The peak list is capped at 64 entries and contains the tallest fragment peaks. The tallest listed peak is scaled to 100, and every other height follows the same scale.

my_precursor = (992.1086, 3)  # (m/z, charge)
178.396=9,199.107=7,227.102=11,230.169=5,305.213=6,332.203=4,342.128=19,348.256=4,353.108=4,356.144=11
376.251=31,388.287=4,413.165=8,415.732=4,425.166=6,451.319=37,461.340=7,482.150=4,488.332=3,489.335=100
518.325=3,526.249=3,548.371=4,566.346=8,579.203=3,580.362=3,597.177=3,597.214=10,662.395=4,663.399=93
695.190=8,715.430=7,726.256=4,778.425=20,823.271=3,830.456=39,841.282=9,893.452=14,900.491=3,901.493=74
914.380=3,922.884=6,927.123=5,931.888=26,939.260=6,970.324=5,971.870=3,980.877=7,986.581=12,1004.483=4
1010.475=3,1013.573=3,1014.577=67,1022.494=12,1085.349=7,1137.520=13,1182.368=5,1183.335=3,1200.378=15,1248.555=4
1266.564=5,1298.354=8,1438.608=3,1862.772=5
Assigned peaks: 199.107 [internal PE-CO]; 227.102 [internal PE]; 305.213 [whole tag]; 332.203 [y3^2]; 342.128 [internal PED]; 348.256 [a1]; 356.144 [internal PEE]; 376.251 [b1]; 413.165 [internal PEDA]; 451.319 [y1]; 461.340 [a2]; 489.335 [b2]; 526.249 [internal PEDAI]; 566.346 [y2]; 663.399 [y3]; 695.190 [internal PEES(ph)GD]; 715.430 [b4]; 778.425 [y4]; 830.456 [b5]; 893.452 [y5]; 901.493 [b6]; 931.888 [y14-H3PO4^2]; 971.870 [y14-H2O^2]; 980.877 [y14^2]; 986.581 [a7]; 1004.483 [y6-H2O]; 1014.577 [b7]; 1022.494 [y6]; 1137.520 [y7]; 1248.555 [y8-H2O]; 1266.564 [y8]; 1438.608 [y10]; 1862.772 [y14-H3PO4]
Leading candidate: (tmtpro)-AIPEDAIPEES(ph)GDEDEDDPDK(tmtpro)
Est. probability: 99%
Modified residues: a TMTpro tag on the N-terminus, phosphorylation on S11 and a TMTpro tag on K21
Elemental formula: C109[13C]14H191N24[15N]4O54P
Calculated mass: 2973.3149 Da
Intensity explained: 81%
Backbone bonds with an ion: 15 of 20
Termini: one end was not made by the enzyme
Stretches of unproven order: P3-E4, P8-S11, G12-D13

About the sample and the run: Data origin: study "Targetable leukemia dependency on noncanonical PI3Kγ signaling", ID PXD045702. The biological source of the sample is Homo sapiens. Sample conditions: extract: phosphopeptide enrichment (Fe-NTA). Digestion enzyme: trypsin. The fragmentation method was HCD, and the measurements were made on Orbitrap Fusion Lumos.